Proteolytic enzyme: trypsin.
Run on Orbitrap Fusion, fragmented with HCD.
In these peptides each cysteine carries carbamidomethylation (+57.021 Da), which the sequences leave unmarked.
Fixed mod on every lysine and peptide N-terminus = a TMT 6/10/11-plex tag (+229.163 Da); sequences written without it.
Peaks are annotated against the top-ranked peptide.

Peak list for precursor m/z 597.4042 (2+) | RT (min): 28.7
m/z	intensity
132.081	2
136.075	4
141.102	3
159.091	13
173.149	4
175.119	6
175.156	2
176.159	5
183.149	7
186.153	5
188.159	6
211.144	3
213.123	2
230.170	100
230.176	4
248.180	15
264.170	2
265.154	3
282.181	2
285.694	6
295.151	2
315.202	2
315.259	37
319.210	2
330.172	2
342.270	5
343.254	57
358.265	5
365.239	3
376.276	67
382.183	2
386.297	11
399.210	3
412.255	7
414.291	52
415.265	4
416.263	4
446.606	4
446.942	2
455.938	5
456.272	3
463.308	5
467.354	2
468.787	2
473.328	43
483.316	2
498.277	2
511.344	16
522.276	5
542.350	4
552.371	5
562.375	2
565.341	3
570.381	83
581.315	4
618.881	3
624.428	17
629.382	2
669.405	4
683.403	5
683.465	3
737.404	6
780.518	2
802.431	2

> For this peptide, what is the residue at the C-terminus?
Lysine, i.e. K.

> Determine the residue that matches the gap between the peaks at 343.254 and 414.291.
The gap is 71.037, which matches alanine (A), residue mass 71.037.

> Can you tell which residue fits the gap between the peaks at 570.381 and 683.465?
Gap 113.084: leucine or isoleucine (L/I), residue mass 113.084.

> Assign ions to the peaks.
- 376.28: y1 +K
- 473.33: y2 +P
- 570.38: y3 +P
- 683.47: y4 +I
- 780.52: y5 +P
- 343.25: b1 +L
- 414.29: b2 +A
- 511.34: b3 +P
- 624.43: b4 +I
- 358.27: y1-H2O
- 552.37: y3-H2O
- 315.26: a1
- 386.30: a2
- 183.15: int(PI-CO)
- 211.14: int(PI)
- 282.18: int(API)
- 230.17: whole tag

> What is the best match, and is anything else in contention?
1. LAPIPPK 99%

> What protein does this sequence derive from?
Rho GTPase-activating protein 44 (Arhgap44, F1LQX4), residues 647 to 653.

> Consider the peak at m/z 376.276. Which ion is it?
The ion y1 accounts for m/z 376.276: the last residue (K), charge 1+.

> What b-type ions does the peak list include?
b1, b2, b3 and b4.